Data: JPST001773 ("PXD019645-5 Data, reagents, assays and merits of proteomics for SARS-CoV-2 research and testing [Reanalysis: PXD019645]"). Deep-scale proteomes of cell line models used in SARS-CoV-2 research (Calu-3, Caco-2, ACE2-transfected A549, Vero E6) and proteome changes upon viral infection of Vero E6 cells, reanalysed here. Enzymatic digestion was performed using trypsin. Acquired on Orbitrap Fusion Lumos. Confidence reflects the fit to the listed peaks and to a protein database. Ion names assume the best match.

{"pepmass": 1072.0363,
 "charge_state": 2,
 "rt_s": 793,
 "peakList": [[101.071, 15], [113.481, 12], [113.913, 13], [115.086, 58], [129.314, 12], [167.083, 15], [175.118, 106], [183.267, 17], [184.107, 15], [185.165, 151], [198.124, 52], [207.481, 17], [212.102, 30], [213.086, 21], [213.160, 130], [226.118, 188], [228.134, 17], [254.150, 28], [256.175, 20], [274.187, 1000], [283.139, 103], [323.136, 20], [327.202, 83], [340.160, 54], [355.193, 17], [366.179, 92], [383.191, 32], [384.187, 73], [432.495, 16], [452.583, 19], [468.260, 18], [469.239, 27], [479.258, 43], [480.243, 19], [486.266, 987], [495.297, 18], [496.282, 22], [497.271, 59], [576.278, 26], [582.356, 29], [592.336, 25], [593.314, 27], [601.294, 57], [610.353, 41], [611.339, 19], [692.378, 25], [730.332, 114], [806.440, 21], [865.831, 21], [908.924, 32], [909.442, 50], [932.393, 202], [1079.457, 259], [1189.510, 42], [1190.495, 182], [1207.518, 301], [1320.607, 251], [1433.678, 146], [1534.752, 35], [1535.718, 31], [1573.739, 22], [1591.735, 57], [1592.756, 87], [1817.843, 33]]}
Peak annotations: 274.187 = y2, 486.266 = y4, 1207.518 = y10, 1079.457 = y9, 1320.607 = y11, 932.393 = y8, 226.118 = internal PQ, 1190.495 = y10-NH3, 185.165 = a2, 1433.678 = y12, 213.160 = b2, 730.332 = y6, 175.118 = y1, 283.139 = internal PQG, 327.202 = b3, 384.187 = internal PQGT, 497.271 = internal PQGTL, 1591.735 = y14, 601.294 = y5, 340.160 = internal NPQ, 198.124 = internal PQ-CO, 1189.510 = y10-H2O, 610.353 = internal PQGTLI, 1534.752 = y13, 908.924 = y16++, 212.102 = internal NP, 469.239 = y4-NH3, 692.378 = b7-H2O, 1573.739 = y14-H2O, 806.440 = b8-NH3, 213.086 = internal DP, 256.175 = y2-H2O, 468.260 = y4-H2O, 228.134 = internal LN, 184.107 = internal NP-CO, 101.071 = immonium Q
Putative peptide: VLNPQGTLIQFSDEDPDVR
Probability correct: 99%
Modified residues: none
Formula: C93H147N25O33
Precursor mass error: -0.6 ppm
Bond coverage: 14 of 18